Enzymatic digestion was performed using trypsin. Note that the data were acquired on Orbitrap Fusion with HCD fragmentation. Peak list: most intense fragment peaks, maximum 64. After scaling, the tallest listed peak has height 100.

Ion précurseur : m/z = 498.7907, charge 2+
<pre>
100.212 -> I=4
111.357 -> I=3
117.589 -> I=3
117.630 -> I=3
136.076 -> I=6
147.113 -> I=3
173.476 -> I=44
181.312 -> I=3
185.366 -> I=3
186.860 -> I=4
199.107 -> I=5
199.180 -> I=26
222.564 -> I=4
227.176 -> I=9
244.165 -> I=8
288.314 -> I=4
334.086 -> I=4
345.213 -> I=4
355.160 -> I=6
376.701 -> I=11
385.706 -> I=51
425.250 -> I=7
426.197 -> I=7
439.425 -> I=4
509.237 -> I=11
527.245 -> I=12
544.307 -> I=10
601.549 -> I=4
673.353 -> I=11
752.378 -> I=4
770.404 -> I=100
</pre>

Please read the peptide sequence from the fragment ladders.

Neutral mass 995.567 Da (precursor m/z 498.7907, 2+).

From a start of water plus a proton (19.018), the y ions read from the C-terminal end:
y1 147.113: +128.095 = K
y2 244.165: +97.052 = P
y3 345.213: +101.048 = T
y5 544.307: +199.094 = a gap that fits A + Q (order open)
y6 673.353: +129.046 = E
y7 770.404: +97.051 = P
From the final y ion to the full peptide (MH+): 226.17 = perhaps L/I + L/I

What the steps support is [226.17 Da]PE[199.094 Da]TPK; they leave the rest open.

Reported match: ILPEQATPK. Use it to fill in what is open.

226.17 = IL (calculated 226.168)
199.094 = QA (calculated 199.096)
Peptide mass: 995.565 Da (calculated).

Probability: 99%
Annotation: 770.404 = y_7, 385.706 = y_7^2, 199.180 = a_2, 527.245 = int. PEQAT, 376.701 = y_7-H2O^2, 673.353 = y_6, 544.307 = y_5, 227.176 = b_2, 244.165 = y_2, 426.197 = int. PEQA, 355.160 = int. PEQ, 199.107 = int. TP, 345.213 = y_3, 147.113 = y_1